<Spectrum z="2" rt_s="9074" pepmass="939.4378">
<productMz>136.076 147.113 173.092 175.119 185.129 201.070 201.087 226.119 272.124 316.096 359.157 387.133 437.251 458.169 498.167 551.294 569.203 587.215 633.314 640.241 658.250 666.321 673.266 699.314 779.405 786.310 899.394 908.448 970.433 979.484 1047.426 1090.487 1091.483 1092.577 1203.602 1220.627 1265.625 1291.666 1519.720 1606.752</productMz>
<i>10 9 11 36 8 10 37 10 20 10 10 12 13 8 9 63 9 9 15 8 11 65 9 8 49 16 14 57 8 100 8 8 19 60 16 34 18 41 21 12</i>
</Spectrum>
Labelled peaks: y1 +R 175.119 | y3 +YV 437.251 | y4 +N 551.294 | y5 +N[Deamidated] 666.321 | y6 +L 779.405 | y7 +E 908.448 | y8 +A 979.484 | y9 +L 1092.577 | y10 +Q 1220.627 | y11 +A 1291.666 | y12 +C[Nethylmaleimide] 1519.720 | y13 +S 1606.752 | b2 +AE 201.087 | b3 +A 272.124 | b4 +S 359.157 | b5 +C[Nethylmaleimide] 587.215 | b6 +A 658.250 | b7 +Q 786.310 | b8 +L 899.394 | b9 +A 970.433 | y10-17 1203.602 | b5-18 569.203 | b6-18 640.241 | a2 173.092 | int(LA) 185.129 | int(SC[Nethylmaleimide]) 316.096 | int(ASC[Nethylmaleimide]) 387.133 | int(ASC[Nethylmaleimide]A) 458.169 | immonium Y 136.076
First choice: AEASC[Nethylmaleimide]AQLAELN[Deamidated]NYVR
Estimated confidence: 0.90
Not ruled out: AEASC[Nethylmaleimide]AQLAELNN[Deamidated]YVR, probability 0.05
PTMs: N-ethylmaleimide on C5 and deamidation on N12 | Molecular formula: C79H124N22O29S | Calculated mass: 1876.8625 Da | Mass error: -0.8 ppm | Explained intensity: 86% | Bond coverage: 13 of 15 | Organism: Drosophila melanogaster | Residues the ladder does not order: A1-E2, Y14-V15

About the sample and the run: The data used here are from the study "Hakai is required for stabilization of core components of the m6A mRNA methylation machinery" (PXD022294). Sample organism: Drosophila melanogaster. The sample: strain: S2R+; material: cells; genotype: control knockdown (lacZ dsRNA). Digestion was done with trypsin. Run on Q Exactive Plus, fragmented with HCD.